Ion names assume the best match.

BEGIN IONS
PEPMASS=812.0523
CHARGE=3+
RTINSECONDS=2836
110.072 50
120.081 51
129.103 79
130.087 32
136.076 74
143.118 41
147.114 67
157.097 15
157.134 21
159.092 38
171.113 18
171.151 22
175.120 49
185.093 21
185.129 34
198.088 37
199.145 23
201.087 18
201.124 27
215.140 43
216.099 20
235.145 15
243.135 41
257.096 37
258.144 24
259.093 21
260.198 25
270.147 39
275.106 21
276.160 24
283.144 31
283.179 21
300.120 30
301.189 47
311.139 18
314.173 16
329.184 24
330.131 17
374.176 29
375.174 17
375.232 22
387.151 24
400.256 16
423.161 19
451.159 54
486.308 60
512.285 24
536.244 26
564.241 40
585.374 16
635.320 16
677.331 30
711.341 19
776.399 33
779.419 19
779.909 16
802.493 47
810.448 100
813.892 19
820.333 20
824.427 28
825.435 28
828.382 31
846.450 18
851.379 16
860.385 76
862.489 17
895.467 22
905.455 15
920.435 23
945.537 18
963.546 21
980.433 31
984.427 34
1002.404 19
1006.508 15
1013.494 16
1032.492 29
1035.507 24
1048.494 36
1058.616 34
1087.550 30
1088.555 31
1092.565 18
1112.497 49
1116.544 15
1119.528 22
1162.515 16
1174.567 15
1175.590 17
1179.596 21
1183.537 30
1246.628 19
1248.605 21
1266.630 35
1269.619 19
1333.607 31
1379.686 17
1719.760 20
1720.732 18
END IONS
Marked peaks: y1-H2O = 129.103, y15^2+ = 860.385, Imm-Y = 136.076, y1 = 147.114, Imm-H = 110.072, a4 = 301.189, b3-H2O = 198.088, y1-NH3 = 130.087, y15-CH4SO^2+ = 828.382, y11 = 1333.607, y7-H2O = 825.435, y2 = 260.198, y4 = 512.285, b4 = 329.184, b3 = 216.099, y15 = 1719.760, y11-CH4SO = 1269.619, b17-H2O = 1720.732, y15-H2O^2+ = 851.379, y8 = 1006.508
Candidate peptides:
  GTGIVTSVPSDSPDDYM(ox)ALHDLK [0.90]
Modified residues: oxidation on M17
Chemical formula: C104H164N26O39S
Calculated mass: 2433.1370 Da
Explained intensity: 25%
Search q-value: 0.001
Precursor neutral mass: 2433.135 Da
Residues the ladder does not order: G1-G3, V5-V8, P9-S12, P13-D15, Y16-L19, H20-D21

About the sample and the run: Digestion enzyme: trypsin. Fragment ions were generated by HCD.